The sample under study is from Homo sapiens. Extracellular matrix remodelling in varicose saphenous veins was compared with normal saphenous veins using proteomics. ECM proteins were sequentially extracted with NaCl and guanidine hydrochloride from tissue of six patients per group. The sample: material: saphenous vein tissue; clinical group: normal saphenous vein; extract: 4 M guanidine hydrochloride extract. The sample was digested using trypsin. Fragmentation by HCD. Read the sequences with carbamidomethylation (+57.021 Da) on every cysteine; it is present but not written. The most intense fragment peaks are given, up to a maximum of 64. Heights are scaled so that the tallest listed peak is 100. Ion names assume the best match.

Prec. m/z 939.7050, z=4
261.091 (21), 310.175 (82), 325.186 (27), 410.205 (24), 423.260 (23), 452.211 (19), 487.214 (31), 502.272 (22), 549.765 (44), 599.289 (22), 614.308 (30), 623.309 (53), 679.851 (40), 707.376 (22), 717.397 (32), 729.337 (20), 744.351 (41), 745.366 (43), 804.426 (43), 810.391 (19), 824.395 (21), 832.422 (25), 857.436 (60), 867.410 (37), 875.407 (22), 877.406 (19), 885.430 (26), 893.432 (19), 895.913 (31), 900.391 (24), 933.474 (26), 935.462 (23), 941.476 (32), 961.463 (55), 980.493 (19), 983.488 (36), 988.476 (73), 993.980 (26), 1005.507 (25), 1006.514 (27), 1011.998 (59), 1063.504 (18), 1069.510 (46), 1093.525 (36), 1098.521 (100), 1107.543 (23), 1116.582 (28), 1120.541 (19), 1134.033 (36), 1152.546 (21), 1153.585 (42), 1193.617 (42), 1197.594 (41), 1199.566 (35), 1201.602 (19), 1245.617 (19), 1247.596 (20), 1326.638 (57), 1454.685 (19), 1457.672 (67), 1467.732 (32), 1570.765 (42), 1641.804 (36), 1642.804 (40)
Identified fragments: y2 (310.175), y3 (423.260), y5 (717.397), y6 (832.422), y7 (961.463), y8 (1098.521), y8++ (549.765), y9 (1197.594), y10 (1326.638), y11 (1457.672), y11++ (729.337), y12 (1570.765), y13 (1641.804), y14++ (885.430), y16++ (983.488), y17++ (1011.998), y18++ (1069.510), y19++ (1134.033), y20++ (1199.566), b5 (487.214), b7 (744.351), b8 (857.436), b9 (988.476), b10 (1116.582), b11 (1245.617), b11++ (623.309), b12++ (679.851), b13++ (745.366), b15++ (867.410), b16++ (895.913), b18++ (993.980), b20++ (1093.525), y21-NH3++ (1247.596), b11-H2O++ (614.308), int ME (261.091), int PVQ (325.186), int KEIM (502.272), y13 M+1 (1642.804)
Candidate sequences:
* LGSNDKEIMKELMEN[+0.9840]GPVQALMEVHEDFFLYK, probability 99%
Bonds covered: 23 of 31
Taxon: Homo sapiens
Residues the ladder does not order: L1-D5, K6-E7, P17-V18, Y31-K32